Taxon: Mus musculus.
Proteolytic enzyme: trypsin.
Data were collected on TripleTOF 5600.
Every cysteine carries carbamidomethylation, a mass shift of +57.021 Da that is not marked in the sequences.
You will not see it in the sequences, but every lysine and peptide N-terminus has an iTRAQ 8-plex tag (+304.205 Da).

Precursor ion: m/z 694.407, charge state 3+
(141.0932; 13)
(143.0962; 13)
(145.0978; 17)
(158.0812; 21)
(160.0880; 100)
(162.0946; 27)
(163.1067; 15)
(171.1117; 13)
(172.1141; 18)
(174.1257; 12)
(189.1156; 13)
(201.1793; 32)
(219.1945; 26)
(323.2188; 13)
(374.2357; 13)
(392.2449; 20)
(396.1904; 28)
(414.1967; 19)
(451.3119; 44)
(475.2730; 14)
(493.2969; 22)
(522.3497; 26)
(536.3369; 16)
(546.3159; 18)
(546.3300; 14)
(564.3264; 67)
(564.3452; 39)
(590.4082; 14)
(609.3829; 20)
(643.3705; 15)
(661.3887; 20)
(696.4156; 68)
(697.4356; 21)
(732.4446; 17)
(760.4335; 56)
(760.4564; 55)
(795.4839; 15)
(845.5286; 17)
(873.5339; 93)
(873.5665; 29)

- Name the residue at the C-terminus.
  Lysine, symbol K.

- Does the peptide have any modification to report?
  No, nothing to report.

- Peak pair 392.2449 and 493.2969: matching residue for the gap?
  Here the gap is 101.0520, a match for threonine (T) with its residue mass of 101.0477.

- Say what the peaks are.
  y1 at 451.3119 | y2 at 522.3497 | y3 at 609.3829 | y4 at 696.4156 | y5 at 795.4839 | b1 at 392.2449 | b2 at 493.2969 | b3 at 564.3264 | b4 at 661.3887 | b5 at 760.4564 | b6 at 873.5339 | b2-H2O at 475.2730 | b3-H2O at 546.3159 | b4-H2O at 643.3705 | a3 at 536.3369 | int(PTNT) at 414.1967

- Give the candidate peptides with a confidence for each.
  STAPVLPTNTVSSAK (confidence 99%)

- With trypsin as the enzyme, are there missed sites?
  No, none.

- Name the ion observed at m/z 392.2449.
  Assignment for m/z 392.2449: b1, i.e. the first residue (S), charge 1+.

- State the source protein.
  Myocardin-related transcription factor B (Mrtfb, P59759), residues 245 to 259.